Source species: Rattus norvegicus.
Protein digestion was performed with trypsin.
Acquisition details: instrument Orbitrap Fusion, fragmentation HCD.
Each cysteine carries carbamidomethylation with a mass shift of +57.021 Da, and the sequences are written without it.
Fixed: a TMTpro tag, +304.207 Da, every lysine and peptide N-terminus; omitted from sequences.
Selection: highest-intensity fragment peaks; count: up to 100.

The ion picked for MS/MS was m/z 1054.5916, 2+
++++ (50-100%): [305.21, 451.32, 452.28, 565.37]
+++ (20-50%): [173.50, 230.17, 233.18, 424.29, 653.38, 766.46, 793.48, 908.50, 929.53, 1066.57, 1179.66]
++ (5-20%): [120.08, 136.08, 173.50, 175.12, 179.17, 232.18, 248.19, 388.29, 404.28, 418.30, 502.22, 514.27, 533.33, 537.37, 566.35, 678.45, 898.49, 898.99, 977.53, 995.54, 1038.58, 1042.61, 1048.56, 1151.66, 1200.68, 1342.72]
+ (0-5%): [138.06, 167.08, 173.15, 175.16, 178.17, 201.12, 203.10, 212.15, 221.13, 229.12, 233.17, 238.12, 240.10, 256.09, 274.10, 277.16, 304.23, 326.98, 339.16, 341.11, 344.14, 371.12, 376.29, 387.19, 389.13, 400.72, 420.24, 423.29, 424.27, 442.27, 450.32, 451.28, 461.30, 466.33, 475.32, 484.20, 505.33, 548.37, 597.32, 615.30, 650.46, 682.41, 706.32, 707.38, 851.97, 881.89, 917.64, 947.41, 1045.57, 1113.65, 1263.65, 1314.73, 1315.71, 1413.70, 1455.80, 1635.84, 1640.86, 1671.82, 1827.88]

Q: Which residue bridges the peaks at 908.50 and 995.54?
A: The observed gap, 87.04, agrees with the residue mass of serine (S), 87.03.

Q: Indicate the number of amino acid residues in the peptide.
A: It contains 13 residues.

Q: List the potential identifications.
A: FILDDSALYLSDK
Estimated confidence: firm, 99%

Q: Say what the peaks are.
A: 452.28: b1; 451.32: y1; 305.21: cleaved tag; 565.37: b2; 424.29: a1; 908.50: b5; 793.48: b4; 653.38: y3; 1066.57: b7; 1179.66: b8; 929.53: y5; 766.46: y4; 995.54: b6; 678.45: b3; 566.35: y2; 537.37: a2; 1342.72: b9; 1042.61: y6; 136.08: imm(Y); 1048.56: b7-H2O; 1038.58: a7; 120.08: imm(F); 1200.68: y8; 977.53: b6-H2O; 1151.66: a8; 389.13: int(DDSA); 1113.65: y7; 1314.73: a9; 1315.71: y9; 1455.80: b10; 650.46: a3; 229.12: int(LD); 256.09: int(DSA-H2O); 387.19: int(DSAL); 277.16: int(LY); 1413.70: y10-NH3; 274.10: int(DSA); 344.14: int(LDD); 201.12: int(LS)

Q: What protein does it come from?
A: Autophagy related 2A (Atg2a, A0A8I6A310), residues 1164 to 1176.

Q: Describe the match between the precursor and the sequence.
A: Compared with the calculated m/z (1054.5922), the error amounts to -0.6 ppm.